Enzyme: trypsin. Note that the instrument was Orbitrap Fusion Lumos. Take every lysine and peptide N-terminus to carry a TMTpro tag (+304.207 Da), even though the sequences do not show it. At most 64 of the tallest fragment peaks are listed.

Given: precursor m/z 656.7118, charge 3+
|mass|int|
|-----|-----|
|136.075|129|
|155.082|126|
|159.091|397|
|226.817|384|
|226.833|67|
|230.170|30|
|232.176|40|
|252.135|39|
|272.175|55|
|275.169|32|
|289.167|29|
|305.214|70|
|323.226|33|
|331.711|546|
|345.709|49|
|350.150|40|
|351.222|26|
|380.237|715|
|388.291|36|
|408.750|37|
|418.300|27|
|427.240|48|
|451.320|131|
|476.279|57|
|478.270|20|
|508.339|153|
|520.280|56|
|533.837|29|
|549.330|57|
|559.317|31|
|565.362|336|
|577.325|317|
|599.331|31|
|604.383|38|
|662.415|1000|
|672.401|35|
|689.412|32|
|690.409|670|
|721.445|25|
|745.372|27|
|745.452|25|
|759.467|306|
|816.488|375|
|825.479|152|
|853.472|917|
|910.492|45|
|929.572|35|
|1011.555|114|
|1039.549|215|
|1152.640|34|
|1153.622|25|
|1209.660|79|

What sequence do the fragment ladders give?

Precursor neutral mass is 1967.114 Da (m/z 656.7118, charge state 3+).

The y-ion series, read from the C-terminus, with a start of 19.018 (water plus a proton):
y1 451.320: +432.302 = K(+304.21)
y2 508.339: +57.019 = G
y3 565.362: +57.023 = G
y4 662.415: +97.053 = P
y5 759.467: +97.052 = P
y6 816.488: +57.021 = G
y7 929.572: +113.084 = L/I
Beyond the last y ion, up to the whole peptide (MH+): 1038.55 = unidentified residues

With a proton (1.007) as the starting point, the b ladder from the N-terminus reads:
b2 476.279: +475.272 = a gap that may be G + N, after taking off the terminal +304.21 (this step gives no order)
b3 577.325: +101.046 = T
b4 690.409: +113.084 = L/I
b5 853.472: +163.063 = Y
b6 1039.549: +186.077 = W
b7 1152.640: +113.091 = L/I
b8 1209.660: +57.020 = G

Partial sequence: {475.272}TLYWLGPPGGK. Each L may be isoleucine.

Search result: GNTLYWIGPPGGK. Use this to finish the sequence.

The gap of 475.272 is (tmtpro)-GN, calculated 475.272.
Whole peptide: calculated 1967.113 Da, measured 1967.114.

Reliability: high
Matched peaks: 451.32 [y(1)], 508.34 [y(2)], 565.36 [y(3)], 662.42 [y(4)], 331.71 [y(4)²⁺], 759.47 [y(5)], 380.24 [y(5)²⁺], 816.49 [y(6)], 408.75 [y(6)²⁺], 929.57 [y(7)], 476.28 [b(2)], 577.33 [b(3)], 690.41 [b(4)], 853.47 [b(5)], 1039.55 [b(6)], 1152.64 [b(7)], 1209.66 [b(8)], 559.32 [b(3)-H2O], 672.40 [b(4)-H2O], 549.33 [a(3)], 825.48 [a(5)], 1011.56 [a(6)], 155.08 [internal GP], 252.14 [internal GPP], 350.15 [internal YW], 136.08 [immonium Y], 159.09 [immonium W], 305.21 [cleaved tag]